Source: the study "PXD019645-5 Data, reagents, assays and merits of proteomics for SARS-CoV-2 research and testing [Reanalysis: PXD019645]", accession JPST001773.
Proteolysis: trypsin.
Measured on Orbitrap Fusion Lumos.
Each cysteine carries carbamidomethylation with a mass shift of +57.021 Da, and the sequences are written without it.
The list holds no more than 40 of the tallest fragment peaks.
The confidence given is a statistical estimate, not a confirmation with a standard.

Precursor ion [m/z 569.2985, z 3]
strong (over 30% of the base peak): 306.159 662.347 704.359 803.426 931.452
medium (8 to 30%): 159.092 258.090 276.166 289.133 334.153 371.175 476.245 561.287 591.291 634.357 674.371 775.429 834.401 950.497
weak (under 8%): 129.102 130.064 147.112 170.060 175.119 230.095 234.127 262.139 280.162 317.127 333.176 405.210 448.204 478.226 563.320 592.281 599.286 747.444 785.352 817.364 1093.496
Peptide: KEYGIALPCLLDADK
Confidence in the match: 0.99
Bonds covered: 10 of 14
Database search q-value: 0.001
Measured neutral mass: 1704.874 Da
Order not shown by the fragments: K1-G4, I5-A6
Marked peaks:
y1-H2O	129.102
y1	147.112
internal-PC-CO	230.095
internal-PC	258.090
y2	262.139
y3	333.176
internal-LPC	371.175
internal-YGIA	405.210
y4	448.204
b4	478.226
y5	561.287
internal-PCLLD	599.286
a6	634.357
b6	662.347
y6	674.371
b7	775.429
y7	834.401
y8	931.452